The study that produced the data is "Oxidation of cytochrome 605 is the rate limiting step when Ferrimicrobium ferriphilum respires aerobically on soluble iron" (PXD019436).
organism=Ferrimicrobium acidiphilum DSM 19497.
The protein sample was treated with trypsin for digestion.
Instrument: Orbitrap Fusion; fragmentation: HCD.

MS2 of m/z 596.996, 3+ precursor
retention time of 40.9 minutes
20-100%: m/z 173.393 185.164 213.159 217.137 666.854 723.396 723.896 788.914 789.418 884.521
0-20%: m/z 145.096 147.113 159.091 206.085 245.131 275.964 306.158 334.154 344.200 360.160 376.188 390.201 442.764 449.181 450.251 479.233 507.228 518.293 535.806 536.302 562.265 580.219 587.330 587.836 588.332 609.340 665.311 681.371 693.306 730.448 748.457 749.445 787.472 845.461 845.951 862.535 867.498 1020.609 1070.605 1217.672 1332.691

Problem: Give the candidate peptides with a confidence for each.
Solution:
1. VIMIDFWPGVIKNEK	0.99

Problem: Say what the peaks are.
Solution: y8 884.521, y13(2+) iso1 789.418, y13(2+) 788.914, a2 185.164, y11(2+) 666.854, y12(2+) iso1 723.896, y12(2+) 723.396, b2 213.159, int. IM-CO 217.137, y9 1070.605, y8(2+) 442.764, immonium W 159.091, int. MID 360.160, y11 1332.691, y10(2+) 609.340, int. MIDF 507.228, b3 344.200, y14(2+) 845.461, y7 787.472, y9(2+) iso1 536.302, y9(2+) 535.806, int. DFW 449.181, y10 1217.672, y4 518.293, int. IM 245.131, int. IDFW 562.265, y3 390.201, y8-NH3 867.498, int. FW-CO 306.158, int. IDF 376.188, int. FW 334.154, y6 730.448, y1 147.113

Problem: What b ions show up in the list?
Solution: b2 and b3.